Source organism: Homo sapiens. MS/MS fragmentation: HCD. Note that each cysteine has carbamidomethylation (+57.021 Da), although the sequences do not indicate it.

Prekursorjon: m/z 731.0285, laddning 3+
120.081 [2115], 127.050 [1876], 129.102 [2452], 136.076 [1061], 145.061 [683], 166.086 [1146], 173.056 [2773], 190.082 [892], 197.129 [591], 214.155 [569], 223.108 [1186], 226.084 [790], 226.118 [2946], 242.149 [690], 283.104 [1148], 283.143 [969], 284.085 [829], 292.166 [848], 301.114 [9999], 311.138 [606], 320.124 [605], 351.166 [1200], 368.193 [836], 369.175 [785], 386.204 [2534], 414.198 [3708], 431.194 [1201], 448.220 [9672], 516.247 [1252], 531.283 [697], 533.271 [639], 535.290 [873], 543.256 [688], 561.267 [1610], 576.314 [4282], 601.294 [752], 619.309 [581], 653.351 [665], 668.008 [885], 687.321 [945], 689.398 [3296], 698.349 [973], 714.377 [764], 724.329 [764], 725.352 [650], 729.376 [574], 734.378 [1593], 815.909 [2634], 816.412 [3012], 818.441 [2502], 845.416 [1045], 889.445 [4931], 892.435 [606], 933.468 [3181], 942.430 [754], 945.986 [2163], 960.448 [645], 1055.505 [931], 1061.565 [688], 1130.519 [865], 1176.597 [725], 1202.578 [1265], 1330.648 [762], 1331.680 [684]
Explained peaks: 120.081 is imm F, 136.076 is imm Y, 145.061 is a2, 166.086 is y1, 173.056 is b2, 214.155 is int(QL-28), 223.108 is y2, 226.118 is int(PQ), 242.149 is int(QL), 283.104 is b3-18, 283.143 is int(FY-28), 284.085 is b3-17, 292.166 is int(YK), 301.114 is b3, 311.138 is int(FY), 351.166 is y3, 386.204 is a4, 414.198 is b4, 431.194 is y4-17, 448.220 is y4, 531.283 is y9^2, 533.271 is a5, 535.290 is int(YKDK), 543.256 is b5-18, 561.267 is b5, 576.314 is y5, 687.321 is b11^2, 689.398 is y6, 724.329 is b6, 725.352 is p-17^3, 734.378 is y12^2, 815.909 is y13^2, 816.412 is y13^2+i, 818.441 is y7, 889.445 is y14^2, 933.468 is y8, 945.986 is y15^2, 1061.565 is y9, 1130.519 is b9, 1176.597 is y10
Assignment: GDQLFYYKDKDEIKPQGF
Est. probability: 99%
Modifications: none; Formula: C102H147N23O31; Precursor mass error: +0.2 ppm; Share of listed intensity explained: 79%; Protein: Rho GTPase-activating protein 22 (ARHGAP22, Q7Z5H3); Position in protein: 63-80; Species: Homo sapiens; Order not fixed by the main ion series: G1-D2, Y7-K8